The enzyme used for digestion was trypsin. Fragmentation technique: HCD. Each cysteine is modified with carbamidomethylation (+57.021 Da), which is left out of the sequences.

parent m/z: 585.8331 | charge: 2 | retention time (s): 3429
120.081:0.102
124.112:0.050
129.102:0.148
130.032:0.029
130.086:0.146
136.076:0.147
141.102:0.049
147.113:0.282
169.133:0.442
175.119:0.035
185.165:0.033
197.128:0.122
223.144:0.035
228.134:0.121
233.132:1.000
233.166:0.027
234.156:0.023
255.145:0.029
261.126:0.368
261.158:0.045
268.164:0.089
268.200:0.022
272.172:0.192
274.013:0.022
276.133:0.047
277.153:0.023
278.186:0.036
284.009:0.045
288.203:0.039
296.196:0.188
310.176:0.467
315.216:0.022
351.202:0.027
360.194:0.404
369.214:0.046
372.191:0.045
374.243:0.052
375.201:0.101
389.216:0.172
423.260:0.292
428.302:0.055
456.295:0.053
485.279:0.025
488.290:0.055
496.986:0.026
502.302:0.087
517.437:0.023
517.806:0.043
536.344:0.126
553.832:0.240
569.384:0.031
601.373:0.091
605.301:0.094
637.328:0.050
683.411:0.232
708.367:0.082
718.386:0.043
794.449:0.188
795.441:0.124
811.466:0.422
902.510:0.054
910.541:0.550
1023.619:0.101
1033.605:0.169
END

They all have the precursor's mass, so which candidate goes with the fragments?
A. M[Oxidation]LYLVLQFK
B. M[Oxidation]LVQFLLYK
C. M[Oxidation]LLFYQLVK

B
Matched ions (b and y): 6 for A, 10 for B and 4 for C.

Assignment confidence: near certain, 99%
Assignments: 233.13 = a2 | 910.54 = y7 | 310.18 = y2 | 811.47 = y6 | 360.19 = b3 | 261.13 = b2 | 423.26 = y3 | 147.11 = y1 | 553.83 = precursor-64^2+ | 683.41 = y5 | 296.20 = b3-64 | 794.45 = y6-17 | 389.22 = int(QFL) | 129.10 = y1-18 | 136.08 = imm(Y) | 130.09 = y1-17 | 536.34 = y4 | 197.13 = b2-64 | 228.13 = int(VQ) | 120.08 = imm(F) | 1023.62 = y8 | 375.20 = int(VQF) | 502.30 = int(QFLL) | 374.24 = int(FLL) | 276.13 = int(QF) | 261.16 = int(FL) | 233.17 = int(FL-28) | 277.15 = int(LY)